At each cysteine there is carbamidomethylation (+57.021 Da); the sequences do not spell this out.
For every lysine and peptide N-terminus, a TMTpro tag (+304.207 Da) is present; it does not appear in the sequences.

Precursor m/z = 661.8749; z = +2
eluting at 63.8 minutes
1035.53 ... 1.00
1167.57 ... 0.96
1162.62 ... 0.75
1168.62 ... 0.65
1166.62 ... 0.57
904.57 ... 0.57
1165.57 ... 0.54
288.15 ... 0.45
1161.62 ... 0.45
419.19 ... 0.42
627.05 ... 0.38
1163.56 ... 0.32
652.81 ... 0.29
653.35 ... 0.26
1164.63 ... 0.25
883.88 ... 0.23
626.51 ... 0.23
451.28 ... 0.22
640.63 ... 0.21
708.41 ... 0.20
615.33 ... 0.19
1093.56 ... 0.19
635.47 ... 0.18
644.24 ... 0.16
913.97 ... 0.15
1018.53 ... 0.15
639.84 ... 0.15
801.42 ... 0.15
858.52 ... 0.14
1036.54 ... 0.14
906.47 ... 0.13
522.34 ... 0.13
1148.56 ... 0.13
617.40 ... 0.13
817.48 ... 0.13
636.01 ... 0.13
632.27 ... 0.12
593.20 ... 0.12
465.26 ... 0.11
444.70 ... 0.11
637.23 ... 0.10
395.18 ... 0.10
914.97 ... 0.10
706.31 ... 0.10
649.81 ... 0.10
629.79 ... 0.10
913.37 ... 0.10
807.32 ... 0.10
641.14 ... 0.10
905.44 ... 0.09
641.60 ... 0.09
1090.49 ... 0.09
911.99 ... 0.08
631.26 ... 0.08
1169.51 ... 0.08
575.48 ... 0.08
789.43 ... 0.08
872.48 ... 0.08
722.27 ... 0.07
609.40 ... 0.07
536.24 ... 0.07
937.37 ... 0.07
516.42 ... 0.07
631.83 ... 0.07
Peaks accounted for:
288.15 → y2
465.26 → b1
516.42 → y4
536.24 → b2
575.48 → b3-H2O
593.20 → b3
617.40 → y5
652.81 → precursor-H2O++
706.31 → b4
789.43 → b5-H2O
807.32 → b5
858.52 → y8
906.47 → b6
1035.53 → b7
1036.54 → b7 isotope
1148.56 → b8
Potential peptides:
1. CAGLTVELR (confident, 99%)
Mods: only the fixed ones; Molecular formula: C50[13C]7H100N14[15N]2O17S; Theoretical neutral mass: 1321.7349 Da; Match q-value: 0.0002; Order taken from the database: none

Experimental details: Organism of origin: Streptomyces formicae. Experimental condition: material: whole-cell biomass; medium: SFM agar; time: 5 days growth. The proteins underwent trypsin digestion. Acquired on Orbitrap Eclipse with CID. Fragment tolerance: 0.5 m/z.